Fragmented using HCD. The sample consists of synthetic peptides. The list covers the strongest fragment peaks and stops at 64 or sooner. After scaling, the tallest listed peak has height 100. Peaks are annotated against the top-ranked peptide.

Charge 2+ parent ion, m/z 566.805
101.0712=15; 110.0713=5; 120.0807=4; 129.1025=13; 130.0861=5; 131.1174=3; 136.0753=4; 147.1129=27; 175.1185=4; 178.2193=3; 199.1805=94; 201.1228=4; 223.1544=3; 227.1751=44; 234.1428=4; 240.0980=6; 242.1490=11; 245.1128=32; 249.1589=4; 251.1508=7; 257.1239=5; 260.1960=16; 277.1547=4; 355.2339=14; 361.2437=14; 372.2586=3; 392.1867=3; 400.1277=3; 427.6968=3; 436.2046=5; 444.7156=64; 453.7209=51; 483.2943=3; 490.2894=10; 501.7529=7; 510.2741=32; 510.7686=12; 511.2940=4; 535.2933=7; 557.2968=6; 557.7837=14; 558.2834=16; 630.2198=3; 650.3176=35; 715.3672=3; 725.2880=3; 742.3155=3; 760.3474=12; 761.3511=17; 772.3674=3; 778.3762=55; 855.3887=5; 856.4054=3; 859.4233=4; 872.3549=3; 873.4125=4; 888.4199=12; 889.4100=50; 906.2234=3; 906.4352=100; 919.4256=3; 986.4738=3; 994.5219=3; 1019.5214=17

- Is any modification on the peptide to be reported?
  Yes, specifically carbamidomethylation on C5.

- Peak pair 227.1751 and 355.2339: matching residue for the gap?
  The spacing comes out at 128.0588. That corresponds to glutamine (Q), residue mass 128.0586.

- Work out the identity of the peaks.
  906.4352 (y7), 199.1805 (a2), 444.7156 (y7-H2O^2+), 778.3762 (y6), 453.7209 (y7^2+), 889.4100 (y7-NH3), 227.1751 (b2), 650.3176 (y5), 147.1129 (y1), 1019.5214 (y8), 761.3511 (y6-NH3), 260.1960 (y2), 101.0712 (imm. Q), 361.2437 (y3), 355.2339 (b3), 129.1025 (y1-H2O), 888.4199 (y7-H2O), 242.1490 (int. LQ), 490.2894 (y4), 501.7529 (y8-NH3^2+), 130.0861 (y1-NH3), 257.1239 (int. QQ), 873.4125 (b7), 772.3674 (b6), 483.2943 (b4)

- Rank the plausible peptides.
  LLQQC(cam)ETLK
How sure: 99%

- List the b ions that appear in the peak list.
  b2, b3, b4, b6 and b7.

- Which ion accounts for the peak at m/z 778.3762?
  Ion y6 is the peak at m/z 778.3762: the last 6 residues (QCETLK), charge 1+.